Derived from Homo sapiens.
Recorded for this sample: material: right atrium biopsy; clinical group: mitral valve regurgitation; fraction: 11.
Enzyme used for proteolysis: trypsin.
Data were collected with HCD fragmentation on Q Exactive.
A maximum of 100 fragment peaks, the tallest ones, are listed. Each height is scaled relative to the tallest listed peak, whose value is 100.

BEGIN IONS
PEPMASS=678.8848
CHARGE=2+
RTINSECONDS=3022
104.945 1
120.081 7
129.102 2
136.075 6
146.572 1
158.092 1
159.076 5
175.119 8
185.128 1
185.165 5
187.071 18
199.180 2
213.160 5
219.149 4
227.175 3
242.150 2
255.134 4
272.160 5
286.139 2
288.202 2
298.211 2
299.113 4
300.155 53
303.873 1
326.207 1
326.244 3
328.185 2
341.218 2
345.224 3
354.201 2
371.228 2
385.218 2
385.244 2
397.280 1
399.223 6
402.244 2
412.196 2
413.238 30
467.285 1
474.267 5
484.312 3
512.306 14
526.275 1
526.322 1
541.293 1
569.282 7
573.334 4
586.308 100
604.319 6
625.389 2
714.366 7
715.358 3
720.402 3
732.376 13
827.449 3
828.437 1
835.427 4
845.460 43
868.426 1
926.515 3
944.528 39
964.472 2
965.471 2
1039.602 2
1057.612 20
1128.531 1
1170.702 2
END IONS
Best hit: DALLVIQW[Oxidation]NIR
Confidence: 90%
Also possible: n/a
Mods: oxidation on W8 | Chemical formula: C62H101N17O17 | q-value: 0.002 | Protein match: Myosin-6 (MYH6, P13533) | Species: Homo sapiens | Precursor neutral mass: 1355.755 Da | Residues the ladder does not order: D1-A2
Peak labels: 158.09 y1-NH3; 159.08 a2; 175.12 y1; 185.13 internal AL; 185.17 internal LV-CO; 187.07 b2; 199.18 internal LL-CO; 213.16 internal LV; 227.18 internal LL; 242.15 internal IQ; 272.16 a3; 288.20 y2; 298.21 internal ALL; 300.16 b3; 326.24 internal LLV; 341.22 internal VIQ; 385.22 y3-NH3; 385.24 a4; 397.28 internal ALLV; 402.24 y3; 413.24 b4; 484.31 a5; 512.31 b5; 586.31 y4-H2O; 604.32 y4; 625.39 b6; 732.38 y5; 828.44 y6-NH3; 845.46 y6; 944.53 y7; 1057.61 y8; 1170.70 y9